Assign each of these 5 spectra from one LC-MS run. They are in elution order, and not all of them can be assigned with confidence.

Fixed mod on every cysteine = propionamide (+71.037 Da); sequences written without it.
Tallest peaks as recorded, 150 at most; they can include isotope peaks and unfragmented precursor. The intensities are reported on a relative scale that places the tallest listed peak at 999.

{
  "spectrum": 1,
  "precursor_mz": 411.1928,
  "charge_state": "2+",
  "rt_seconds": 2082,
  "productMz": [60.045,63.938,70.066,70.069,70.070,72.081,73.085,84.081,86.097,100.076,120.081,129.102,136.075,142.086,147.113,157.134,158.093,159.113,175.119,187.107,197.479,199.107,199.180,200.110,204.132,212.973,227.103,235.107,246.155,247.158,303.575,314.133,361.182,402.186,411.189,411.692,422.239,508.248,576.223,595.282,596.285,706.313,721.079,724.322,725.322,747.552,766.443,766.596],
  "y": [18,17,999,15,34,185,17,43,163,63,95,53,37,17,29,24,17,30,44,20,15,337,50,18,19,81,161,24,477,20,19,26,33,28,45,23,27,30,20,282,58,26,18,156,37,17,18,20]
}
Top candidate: PESFDAR 99%
Theoretical neutral mass: 820.3715 Da | Source protein: Cathepsin B (CTSB, P07688) | Position in protein: 81-87 | Taxon: Bos taurus | Observed mass: 820.371 Da
Explained peaks: 60.05 (immonium S), 70.07 (immonium P), 120.08 (immonium F), 158.09 (y1-NH3), 175.12 (y1), 199.11 (a2), 200.11 (a2 isotope), 227.10 (b2), 235.11 (internal-SF), 246.16 (y2), 247.16 (y2 isotope), 314.13 (b3), 361.18 (y3), 402.19 (parent-H2O²⁺), 411.19 (parent²⁺), 411.69 (parent²⁺ isotope), 508.25 (y4), 576.22 (b5), 595.28 (y5), 596.29 (y5 isotope), 706.31 (y6-H2O), 724.32 (y6), 725.32 (y6 isotope)

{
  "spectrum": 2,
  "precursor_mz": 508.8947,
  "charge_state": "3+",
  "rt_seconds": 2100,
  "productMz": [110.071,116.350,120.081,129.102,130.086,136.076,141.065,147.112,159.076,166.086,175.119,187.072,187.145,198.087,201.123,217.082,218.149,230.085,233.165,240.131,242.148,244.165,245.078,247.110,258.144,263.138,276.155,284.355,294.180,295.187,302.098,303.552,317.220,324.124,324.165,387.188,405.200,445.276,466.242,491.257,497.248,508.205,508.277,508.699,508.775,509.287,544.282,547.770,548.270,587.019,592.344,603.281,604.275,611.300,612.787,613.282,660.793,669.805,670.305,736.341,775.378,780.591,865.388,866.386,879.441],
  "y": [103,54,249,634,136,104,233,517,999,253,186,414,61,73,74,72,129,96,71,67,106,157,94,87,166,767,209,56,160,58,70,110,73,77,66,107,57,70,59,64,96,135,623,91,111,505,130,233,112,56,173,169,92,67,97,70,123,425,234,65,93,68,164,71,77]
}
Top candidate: DADETKEW[Dioxidation]IEEK 85%
Theoretical neutral mass: 1523.6627 Da | Source protein: Spectrin alpha chain, non-erythrocytic 1 (SPTAN1, A0A3Q1N827) | Position in protein: 1241-1252 | Taxon: Bos taurus | Observed mass: 1523.662 Da
Explained peaks: 129.10 (y1-H2O), 130.09 (y1-NH3), 147.11 (y1), 159.08 (a2), 187.07 (b2), 217.08 (internal-DE-CO), 245.08 (internal-DE), 258.14 (y2-H2O), 276.16 (y2), 302.10 (b3), 387.19 (y3-H2O), 405.20 (y3), 497.25 (y7²⁺), 547.77 (y8²⁺), 548.27 (y8²⁺ isotope), 603.28 (y9-H2O²⁺), 660.79 (y10-H2O²⁺), 669.81 (y10²⁺), 670.31 (y10²⁺ isotope), 736.34 (y5), 865.39 (y6), 866.39 (y6 isotope)

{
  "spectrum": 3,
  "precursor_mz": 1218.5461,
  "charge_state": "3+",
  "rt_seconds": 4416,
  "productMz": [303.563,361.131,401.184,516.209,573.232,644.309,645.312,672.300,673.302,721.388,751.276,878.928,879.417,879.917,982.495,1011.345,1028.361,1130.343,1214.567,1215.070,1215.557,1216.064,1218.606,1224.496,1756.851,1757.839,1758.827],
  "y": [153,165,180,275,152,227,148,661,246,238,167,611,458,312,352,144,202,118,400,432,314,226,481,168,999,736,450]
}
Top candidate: CWSSDTYNPVPGVM[Oxidation]DGVPSANNYQGGFGTTLMAK at M+2 40% or CWSSDTYNPVP[Oxidation]GVMDGVPSANNYQGGFGTTLMAK at M+2 20%
Positional isomers that this scan does not fully resolve.
Observed mass: 3652.616 Da (M+2 peak)
Explained peaks under the best match: 361.13 (b2), 401.18 (internal-PGVM[Oxidation]), 516.21 (internal-PGVM[Oxidation]D), 573.23 (internal-PGVM[Oxidation]DG), 721.39 (y7), 751.28 (b6), 878.93 (y17²⁺), 982.50 (y10), 1011.35 (b8-NH3), 1028.36 (b8), 1214.57 (y24²⁺), 1215.07 (y24²⁺ isotope), 1224.50 (b10), 1756.85 (y17)

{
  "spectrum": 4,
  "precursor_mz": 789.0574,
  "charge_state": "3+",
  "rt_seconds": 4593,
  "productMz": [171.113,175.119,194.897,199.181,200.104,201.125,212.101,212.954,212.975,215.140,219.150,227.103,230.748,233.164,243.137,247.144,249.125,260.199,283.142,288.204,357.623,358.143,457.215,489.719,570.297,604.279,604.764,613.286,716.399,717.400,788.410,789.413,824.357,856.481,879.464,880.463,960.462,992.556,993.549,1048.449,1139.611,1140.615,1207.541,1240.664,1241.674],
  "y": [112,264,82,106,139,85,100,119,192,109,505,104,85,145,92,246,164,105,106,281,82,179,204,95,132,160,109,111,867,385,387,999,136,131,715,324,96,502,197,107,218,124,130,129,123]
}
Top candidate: FVSGSM[Oxidation]AGATAQTFIYPMEVLK at M+1 90%
Theoretical neutral mass: 2363.1541 Da | Source protein: Mitochondrial adenyl nucleotide antiporter SLC25A24 (SLC25A24, A5PJZ1) | Position in protein: 292-313 | Taxon: Bos taurus | Observed mass: 2364.150 Da (M+1 peak)
Explained peaks: 200.10 (internal-AQ), 219.15 (a2), 247.14 (b2), 249.13 (internal-TF), 260.20 (y2), 358.14 (internal-PME), 570.30 (internal-PMEVL), 716.40 (y6), 717.40 (y6 isotope), 824.36 (b9), 879.46 (y7), 880.46 (y7 isotope), 992.56 (y8), 1139.61 (y9), 1140.62 (y9 isotope), 1207.54 (b13-H2O), 1240.66 (y10), 1241.67 (y10 isotope)

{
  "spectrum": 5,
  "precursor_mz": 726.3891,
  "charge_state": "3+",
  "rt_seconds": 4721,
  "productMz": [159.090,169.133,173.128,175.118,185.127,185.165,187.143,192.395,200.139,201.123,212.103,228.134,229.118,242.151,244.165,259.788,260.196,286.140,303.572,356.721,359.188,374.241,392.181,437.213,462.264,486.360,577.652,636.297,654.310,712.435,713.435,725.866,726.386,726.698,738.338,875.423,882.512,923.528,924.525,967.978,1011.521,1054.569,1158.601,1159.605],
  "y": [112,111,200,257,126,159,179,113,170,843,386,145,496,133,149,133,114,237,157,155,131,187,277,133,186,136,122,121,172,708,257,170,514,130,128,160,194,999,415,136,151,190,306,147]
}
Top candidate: LDYVYLNAGIMPNPQLNIK at M+1 98%
Theoretical neutral mass: 2175.1398 Da | Source protein: 3-keto-steroid reductase/17-beta-hydroxysteroid dehydrogenase 7 (HSD17B7, A4FUD2) | Position in protein: 84-102 | Taxon: Bos taurus | Observed mass: 2176.145 Da (M+1 peak)
Explained peaks: 200.14 (internal-LN-CO), 201.12 (a2), 212.10 (internal-PN), 228.13 (internal-LN), 229.12 (b2), 242.15 (internal-QL), 244.17 (y4²⁺), 260.20 (y2), 356.72 (y6²⁺), 374.24 (y3), 392.18 (b3), 437.21 (internal-PNPQ), 462.26 (y8²⁺), 636.30 (b5-H2O), 654.31 (b5), 712.44 (y6), 713.44 (y6 isotope), 923.53 (y8), 924.53 (y8 isotope), 1054.57 (y9)

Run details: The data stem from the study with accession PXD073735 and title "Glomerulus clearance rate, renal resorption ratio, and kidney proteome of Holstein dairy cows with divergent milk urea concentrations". The material is from Bos taurus. Kidney cortex and medulla powder was lysed, separated by SDS-PAGE, and each lane cut into 10 slices for in-gel trypsin digestion. Peptides were run on EASY-nLC 1200 C18 nanoLC with a Q Exactive HF Orbitrap; slice data merged per animal. The sample: strain: German Holstein; material: kidney cortex and medulla; medium: total mixed ration, 15% crude protein. Digestion protease: trypsin. Acquired on Q Exactive HF.